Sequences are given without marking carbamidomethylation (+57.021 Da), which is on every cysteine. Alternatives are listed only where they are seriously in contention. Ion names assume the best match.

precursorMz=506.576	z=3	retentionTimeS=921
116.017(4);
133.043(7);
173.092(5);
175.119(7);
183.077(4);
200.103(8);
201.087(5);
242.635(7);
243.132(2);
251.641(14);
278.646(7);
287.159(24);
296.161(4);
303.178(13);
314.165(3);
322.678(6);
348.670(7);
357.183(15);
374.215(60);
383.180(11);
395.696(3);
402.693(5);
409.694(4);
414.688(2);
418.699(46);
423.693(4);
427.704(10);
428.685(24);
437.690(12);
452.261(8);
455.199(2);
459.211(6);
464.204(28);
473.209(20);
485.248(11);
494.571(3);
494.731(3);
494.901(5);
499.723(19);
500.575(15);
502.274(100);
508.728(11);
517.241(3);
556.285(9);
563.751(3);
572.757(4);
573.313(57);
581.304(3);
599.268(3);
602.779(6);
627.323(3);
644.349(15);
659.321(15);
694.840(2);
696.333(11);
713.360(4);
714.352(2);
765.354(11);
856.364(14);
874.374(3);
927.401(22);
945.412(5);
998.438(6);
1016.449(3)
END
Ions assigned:
175.119: y1
303.178: y2
374.215: y3
502.274: y4
251.641: y4^2
573.313: y5
287.159: y5^2
644.349: y6
322.678: y6^2
402.693: y7^2
602.779: y10^2
659.321: y11^2
694.840: y12^2
201.087: b2
874.374: b7
437.690: b7^2
945.412: b8
473.209: b8^2
1016.449: b9
508.728: b9^2
572.757: b10^2
485.248: y4-17
556.285: y5-17
278.646: y5-17^2
627.323: y6-17
183.077: b2-18
296.161: b3-18
452.261: b4-18
581.304: b5-18
696.333: b6-18
348.670: b6-18^2
856.364: b7-18
428.685: b7-18^2
927.401: b8-18
464.204: b8-18^2
998.438: b9-18
499.723: b9-18^2
563.751: b10-18^2
599.268: b11-18^2
173.092: a2
500.575: prec-18^3
200.103: int. AQ
133.043: imm. C(cam)
Putative IDs:
1) EALREDCAAQAQR [secure]
Formula: C59H100N22O23S
Calculated monoisotopic mass: 1516.7052 Da

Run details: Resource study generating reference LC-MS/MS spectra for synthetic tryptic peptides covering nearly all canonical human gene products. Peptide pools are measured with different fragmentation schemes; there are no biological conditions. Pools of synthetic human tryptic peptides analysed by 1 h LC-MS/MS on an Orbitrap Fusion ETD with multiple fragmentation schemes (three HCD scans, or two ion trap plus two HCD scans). The sample: run type: standard. MS2 fragmentation method: HCD. Sample: chemically synthesised peptides.